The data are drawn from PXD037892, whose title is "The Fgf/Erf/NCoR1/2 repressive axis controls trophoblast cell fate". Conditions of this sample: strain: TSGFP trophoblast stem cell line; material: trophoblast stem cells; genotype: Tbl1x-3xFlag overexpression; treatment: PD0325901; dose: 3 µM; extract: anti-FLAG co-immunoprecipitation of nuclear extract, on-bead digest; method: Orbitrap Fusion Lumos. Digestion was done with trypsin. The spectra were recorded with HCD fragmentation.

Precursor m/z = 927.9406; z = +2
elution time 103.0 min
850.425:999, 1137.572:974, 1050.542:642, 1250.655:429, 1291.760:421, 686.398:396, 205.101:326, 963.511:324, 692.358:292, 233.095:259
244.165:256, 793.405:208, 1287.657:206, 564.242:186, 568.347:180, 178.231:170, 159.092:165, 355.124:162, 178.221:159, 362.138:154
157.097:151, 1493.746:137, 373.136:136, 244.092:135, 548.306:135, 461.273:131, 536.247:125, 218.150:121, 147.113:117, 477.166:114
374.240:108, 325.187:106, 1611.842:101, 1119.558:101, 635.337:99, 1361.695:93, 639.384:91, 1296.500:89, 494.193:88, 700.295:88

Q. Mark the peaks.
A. y10 at 850.425, y13 at 1137.572, y12 at 1050.542, y14 at 1250.655, a2 at 205.101, y11 at 963.511, y8 at 692.358, b2 at 233.095, y9 at 793.405, int(EDQ-H2O) at 355.124, b3 at 362.138, int(GV) at 157.097, y16 at 1493.746, int(EDQ) at 373.136, int(DQ) at 244.092, y6 at 548.306, y5 at 461.273, y2 at 218.150, y1 at 147.113, b4 at 477.166, y4 at 374.240, y13-H2O at 1119.558, y7 at 635.337, y15-NH3 at 1361.695, b6-H2O at 700.295

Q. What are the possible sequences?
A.
1) TMEDQLSSLGTGSSSGVAK	99%

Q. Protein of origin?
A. E2F-associated phosphoprotein (Eapp, Q5BU09), residues 75 to 93.

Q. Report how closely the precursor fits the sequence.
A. m/z (calc) = 927.9411; error = -0.6 ppm.

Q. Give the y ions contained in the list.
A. y1, y2, y4, y5, y6, y7, y8, y9, y10, y11, y12, y13, y14 and y16.